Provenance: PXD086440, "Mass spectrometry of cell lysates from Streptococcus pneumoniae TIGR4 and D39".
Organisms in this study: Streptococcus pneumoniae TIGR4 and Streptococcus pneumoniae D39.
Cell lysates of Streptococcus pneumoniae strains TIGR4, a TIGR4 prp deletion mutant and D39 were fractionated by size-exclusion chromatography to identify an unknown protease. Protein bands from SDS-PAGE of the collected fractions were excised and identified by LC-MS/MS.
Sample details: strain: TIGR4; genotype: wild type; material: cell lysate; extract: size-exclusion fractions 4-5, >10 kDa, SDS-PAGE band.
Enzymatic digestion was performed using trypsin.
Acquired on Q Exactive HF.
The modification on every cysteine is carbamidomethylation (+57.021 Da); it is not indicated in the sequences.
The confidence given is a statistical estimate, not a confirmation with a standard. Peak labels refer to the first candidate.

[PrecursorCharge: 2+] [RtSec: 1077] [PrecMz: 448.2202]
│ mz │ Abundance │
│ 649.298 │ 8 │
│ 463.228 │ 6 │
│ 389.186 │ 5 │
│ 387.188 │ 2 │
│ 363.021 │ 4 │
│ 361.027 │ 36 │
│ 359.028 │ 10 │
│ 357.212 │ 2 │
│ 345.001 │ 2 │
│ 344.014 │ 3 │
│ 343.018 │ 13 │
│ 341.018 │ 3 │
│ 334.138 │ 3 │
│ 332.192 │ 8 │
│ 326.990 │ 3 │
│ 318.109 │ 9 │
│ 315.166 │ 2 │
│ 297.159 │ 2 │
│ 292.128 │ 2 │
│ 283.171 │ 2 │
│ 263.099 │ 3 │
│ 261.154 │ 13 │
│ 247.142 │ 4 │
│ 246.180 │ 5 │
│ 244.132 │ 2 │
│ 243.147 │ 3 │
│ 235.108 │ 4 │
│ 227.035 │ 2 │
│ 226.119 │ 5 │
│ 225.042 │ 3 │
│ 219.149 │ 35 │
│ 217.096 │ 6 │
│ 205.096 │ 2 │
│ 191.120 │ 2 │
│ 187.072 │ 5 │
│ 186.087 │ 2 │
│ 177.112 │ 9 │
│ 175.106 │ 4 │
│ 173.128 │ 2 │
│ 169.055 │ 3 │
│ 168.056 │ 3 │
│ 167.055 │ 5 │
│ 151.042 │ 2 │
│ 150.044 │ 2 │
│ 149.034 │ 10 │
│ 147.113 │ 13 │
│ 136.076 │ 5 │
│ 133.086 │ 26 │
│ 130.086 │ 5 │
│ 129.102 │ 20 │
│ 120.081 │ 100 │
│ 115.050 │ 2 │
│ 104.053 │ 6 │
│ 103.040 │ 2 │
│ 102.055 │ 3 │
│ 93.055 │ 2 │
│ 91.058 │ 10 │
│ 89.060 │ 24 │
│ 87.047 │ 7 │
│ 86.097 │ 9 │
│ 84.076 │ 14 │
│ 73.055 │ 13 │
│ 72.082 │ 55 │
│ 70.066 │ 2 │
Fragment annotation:
| m/z | ion |
|---|---|
| 120.081 | F immonium |
| 72.082 | V immonium |
| 219.149 | a2 |
| 129.102 | y1-18 |
| 147.113 | y1 |
| 261.154 | y2 |
| 318.109 | int. GEM |
| 649.298 | y6 |
| 332.192 | y3 |
| 463.228 | y4 |
| 104.053 | M immonium |
| 130.086 | y1-17 |
| 187.072 | int. GE |
| 247.142 | b2 |
| 102.055 | E immonium |
| 334.138 | int. FGE |
| 244.132 | y2-17 |
| 205.096 | int. FG |
| 315.166 | y3-17 |
| 186.087 | int. AN |
Best match: VFGEMANK, firm
Precursor error: -1.2 ppm | Bonds covered: 5 of 7 | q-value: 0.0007 | Source protein: Isoleucine--tRNA ligase (ileS, Q04JB0) | Protein positions: 166-173 | Observed mass: 894.426 Da | Residues whose order the peaks leave open: V1-F2, G3-E4